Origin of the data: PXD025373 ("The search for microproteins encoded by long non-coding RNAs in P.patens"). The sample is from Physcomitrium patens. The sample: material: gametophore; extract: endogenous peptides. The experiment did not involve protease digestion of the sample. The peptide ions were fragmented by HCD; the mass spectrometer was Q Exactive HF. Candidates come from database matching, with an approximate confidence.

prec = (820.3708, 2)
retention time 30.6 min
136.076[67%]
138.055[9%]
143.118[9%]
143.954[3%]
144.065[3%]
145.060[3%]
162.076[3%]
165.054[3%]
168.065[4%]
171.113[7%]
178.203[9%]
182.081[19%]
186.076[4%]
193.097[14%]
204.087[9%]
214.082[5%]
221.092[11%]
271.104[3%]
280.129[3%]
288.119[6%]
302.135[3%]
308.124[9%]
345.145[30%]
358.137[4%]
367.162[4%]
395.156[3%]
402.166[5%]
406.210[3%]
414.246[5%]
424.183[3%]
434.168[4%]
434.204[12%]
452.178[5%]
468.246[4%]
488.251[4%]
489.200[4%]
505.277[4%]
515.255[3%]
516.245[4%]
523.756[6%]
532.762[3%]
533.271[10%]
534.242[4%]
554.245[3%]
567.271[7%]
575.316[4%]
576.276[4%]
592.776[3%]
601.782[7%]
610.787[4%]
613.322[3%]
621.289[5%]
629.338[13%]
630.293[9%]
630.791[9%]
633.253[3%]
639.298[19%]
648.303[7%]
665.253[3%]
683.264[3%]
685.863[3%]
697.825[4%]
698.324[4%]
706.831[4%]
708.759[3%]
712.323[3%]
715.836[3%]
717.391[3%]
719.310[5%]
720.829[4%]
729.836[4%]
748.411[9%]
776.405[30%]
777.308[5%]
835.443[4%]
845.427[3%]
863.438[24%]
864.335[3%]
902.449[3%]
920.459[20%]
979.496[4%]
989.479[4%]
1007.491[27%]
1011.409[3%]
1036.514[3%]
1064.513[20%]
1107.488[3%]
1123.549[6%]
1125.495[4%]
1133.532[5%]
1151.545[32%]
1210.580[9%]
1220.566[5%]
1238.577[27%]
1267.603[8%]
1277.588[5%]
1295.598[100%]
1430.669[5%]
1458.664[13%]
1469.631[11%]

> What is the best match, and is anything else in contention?
AVSRTNFSGSGSSGYY, probability 99%

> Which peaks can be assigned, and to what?
136.076,Imm-Y
143.118,a_2
145.060,internal SG
171.113,b_2
182.081,y_1
193.097,internal GY-CO
221.092,internal GY
308.124,internal SGY
345.145,y_2
395.156,internal SSGY
402.166,y_3
414.246,b_4
489.200,y_4
523.756,b_11-H2O²⁺
532.762,b_11²⁺
567.271,b_12-H2O²⁺
576.276,b_12²⁺
610.787,b_13-H2O²⁺
629.338,b_6
633.253,y_6
639.298,b_14-H2O²⁺
648.303,b_14²⁺
720.829,b_15-H2O²⁺
729.836,b_15²⁺
748.411,a_7
776.405,b_7
777.308,y_8
835.443,a_8
845.427,b_8-H2O
863.438,b_8
864.335,y_9
902.449,b_9-H2O
920.459,b_9
979.496,a_10
989.479,b_10-H2O
1007.491,b_10
1011.409,y_10
1036.514,a_11
1064.513,b_11
1123.549,a_12
1133.532,b_12-H2O
1151.545,b_12
1210.580,a_13
1220.566,b_13-H2O
1238.577,b_13
1267.603,a_14
1277.588,b_14-H2O
1295.598,b_14
1430.669,a_15
1458.664,b_15
1469.631,y_14

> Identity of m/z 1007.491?
m/z 1007.491 is b_10: the first 10 residues (AVSRTNFSGS), charge 1+.

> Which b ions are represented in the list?
b2, b4, b6, b7, b8, b9, b10, b11, b12, b13, b14 and b15.